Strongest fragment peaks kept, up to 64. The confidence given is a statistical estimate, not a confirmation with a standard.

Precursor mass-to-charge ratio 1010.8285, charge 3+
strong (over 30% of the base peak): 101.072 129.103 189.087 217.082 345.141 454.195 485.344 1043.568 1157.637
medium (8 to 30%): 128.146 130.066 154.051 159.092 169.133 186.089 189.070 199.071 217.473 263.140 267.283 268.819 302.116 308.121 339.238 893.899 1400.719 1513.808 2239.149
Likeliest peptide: SEQGGLDWVGMASAQLEDISDINEPLKK - possible, 60%
Measured neutral mass: 3029.464 Da
Matched peaks: 101.072 (Q immonium), 129.103 (y1-H2O), 159.092 (W immonium), 186.089 (internal QG), 189.070 (internal GM), 189.087 (a2), 199.071 (b2-H2O), 217.082 (b2), 339.238 (internal PLK), 345.141 (b3), 485.344 (y4), 1043.568 (y9), 1400.719 (y12), 1513.808 (y13)

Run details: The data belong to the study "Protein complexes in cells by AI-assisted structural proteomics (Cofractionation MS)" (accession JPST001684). Sample: Bacillus subtilis subsp. subtilis str. 168. Sample details: strain: 168. Proteins were subjected to digestion with trypsin. Mass spectrometer: Q Exactive.